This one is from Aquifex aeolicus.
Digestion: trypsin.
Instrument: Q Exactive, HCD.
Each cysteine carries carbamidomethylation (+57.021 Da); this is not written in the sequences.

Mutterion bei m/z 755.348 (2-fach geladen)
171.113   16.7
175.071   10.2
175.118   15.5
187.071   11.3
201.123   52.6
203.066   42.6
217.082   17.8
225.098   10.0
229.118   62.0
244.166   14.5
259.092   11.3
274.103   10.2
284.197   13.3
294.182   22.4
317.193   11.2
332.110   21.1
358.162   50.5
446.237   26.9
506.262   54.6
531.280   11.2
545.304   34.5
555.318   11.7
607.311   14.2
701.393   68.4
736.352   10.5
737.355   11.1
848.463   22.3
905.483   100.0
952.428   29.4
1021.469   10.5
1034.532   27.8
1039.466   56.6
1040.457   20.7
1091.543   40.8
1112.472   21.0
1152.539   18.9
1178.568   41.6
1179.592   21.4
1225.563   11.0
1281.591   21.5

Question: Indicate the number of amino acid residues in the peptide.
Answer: Length: 15 residues.

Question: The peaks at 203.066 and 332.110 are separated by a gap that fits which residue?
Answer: The distance between the peaks is 129.044, which fits the residue mass of glutamate (E), 129.043.

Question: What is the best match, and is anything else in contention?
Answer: SDESGEGFGVVEAAR 99%

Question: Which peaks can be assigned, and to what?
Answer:
905.483,y9
701.393,y7
203.066,b2
1178.568,y12
1091.543,y11
545.304,y5
1034.532,y10
446.237,y4
848.463,y8
332.110,b3
217.082,internal ES
175.118,y1
187.071,internal GE
317.193,y3
175.071,a2
274.103,internal ESG
Probable co-eluting peptide: VEELSSEETPDFK (2+), giving b2 229.118, y2 294.182, b3 358.162, y4 506.262, y5 607.311, y6 736.352, y8 952.428, y10 1152.539, y11 1281.591